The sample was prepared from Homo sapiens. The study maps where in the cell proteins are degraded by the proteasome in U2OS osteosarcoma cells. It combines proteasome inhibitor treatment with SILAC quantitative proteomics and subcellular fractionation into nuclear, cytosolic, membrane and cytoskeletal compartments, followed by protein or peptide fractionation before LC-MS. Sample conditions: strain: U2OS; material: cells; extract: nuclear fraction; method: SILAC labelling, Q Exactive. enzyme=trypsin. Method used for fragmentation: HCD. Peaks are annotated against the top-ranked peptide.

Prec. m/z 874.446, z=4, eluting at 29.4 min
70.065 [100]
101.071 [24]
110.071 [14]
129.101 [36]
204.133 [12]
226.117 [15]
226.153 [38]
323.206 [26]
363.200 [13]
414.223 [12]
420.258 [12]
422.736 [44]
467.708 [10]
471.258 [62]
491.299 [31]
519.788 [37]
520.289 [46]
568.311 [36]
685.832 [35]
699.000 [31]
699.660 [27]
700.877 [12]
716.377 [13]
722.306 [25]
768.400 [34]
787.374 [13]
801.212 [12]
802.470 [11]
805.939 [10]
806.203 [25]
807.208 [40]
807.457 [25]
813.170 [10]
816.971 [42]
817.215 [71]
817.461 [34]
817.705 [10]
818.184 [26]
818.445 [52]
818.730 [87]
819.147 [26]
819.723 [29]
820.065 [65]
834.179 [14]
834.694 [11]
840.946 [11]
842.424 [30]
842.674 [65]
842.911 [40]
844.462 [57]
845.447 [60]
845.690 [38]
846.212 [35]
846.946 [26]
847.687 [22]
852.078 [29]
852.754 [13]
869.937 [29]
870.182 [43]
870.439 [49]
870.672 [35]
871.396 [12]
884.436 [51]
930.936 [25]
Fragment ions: 70.065: immonium P, 471.258: b9^2+, 844.462: b8, 884.436: y24^3+, 870.439: precursor-NH3^4+ isotope, 520.289: b10^2+ isotope, 422.736: b8^2+, 870.182: precursor-NH3^4+, 226.153: b2, 519.788: b10^2+, 129.101: y1-H2O, 568.311: b11^2+, 685.832: y12^2+, 491.299: b5, 699.000: y18^3+, 819.723: y22^3+, 869.937: precursor-H2O^4+, 852.078: y23^3+, 323.206: b3, 930.936: y16^2+, 101.071: immonium Q, 110.071: immonium H, 787.374: y21^3+, 363.200: int. PPPA, 420.258: b4, 204.133: y2, 414.223: b8-NH3^2+, 700.877: b14^2+
Best match: KPPPAPQQPPPPPAPHPQQHPQQHPQN(+0.98)QAHGK
Assignment confidence: unlikely, 20%
Also possible: KPPPAPQQPPPPPAPHPQQHPQQ(+0.98)HPQNQAHGK - unlikely, 20%; KPPPAPQQPPPPPAPHPQQHPQ(+0.98)QHPQNQAHGK - unlikely, 20%; KPPPAPQQPPPPPAPHPQQHPQQHPQNQ(+0.98)AHGK - unlikely, 15%; something unlisted - unlikely, 25%
Measured neutral mass: 3493.755 Da